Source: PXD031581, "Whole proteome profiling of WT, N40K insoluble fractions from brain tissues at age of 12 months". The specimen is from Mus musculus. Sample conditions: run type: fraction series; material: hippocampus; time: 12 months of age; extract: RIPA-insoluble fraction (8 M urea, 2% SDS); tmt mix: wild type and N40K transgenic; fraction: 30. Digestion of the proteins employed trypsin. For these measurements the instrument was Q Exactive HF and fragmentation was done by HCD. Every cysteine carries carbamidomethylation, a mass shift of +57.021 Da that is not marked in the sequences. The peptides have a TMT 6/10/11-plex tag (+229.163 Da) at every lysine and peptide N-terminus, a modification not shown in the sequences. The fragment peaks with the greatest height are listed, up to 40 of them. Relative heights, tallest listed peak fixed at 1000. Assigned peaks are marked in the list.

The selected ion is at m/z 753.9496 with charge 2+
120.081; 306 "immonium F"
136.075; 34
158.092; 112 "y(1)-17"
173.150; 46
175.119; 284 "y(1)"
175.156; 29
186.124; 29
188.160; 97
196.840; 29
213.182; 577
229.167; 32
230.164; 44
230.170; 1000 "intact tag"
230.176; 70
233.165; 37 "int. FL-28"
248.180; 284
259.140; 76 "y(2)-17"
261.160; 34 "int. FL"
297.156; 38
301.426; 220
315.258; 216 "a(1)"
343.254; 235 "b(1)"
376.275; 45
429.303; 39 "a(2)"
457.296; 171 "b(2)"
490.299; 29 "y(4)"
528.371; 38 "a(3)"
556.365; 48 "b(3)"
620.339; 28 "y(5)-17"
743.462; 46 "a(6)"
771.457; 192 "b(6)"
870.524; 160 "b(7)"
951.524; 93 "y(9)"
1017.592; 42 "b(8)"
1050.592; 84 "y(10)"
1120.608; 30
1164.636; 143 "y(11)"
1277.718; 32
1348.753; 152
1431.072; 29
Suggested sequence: LNVGGTVFLTTR
Posterior probability: 99%
Mods: only the fixed ones
Precursor mass error: +5.2 ppm
Matched intensity: 65%
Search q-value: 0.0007
Order taken from the database: G4-T6, L9-T11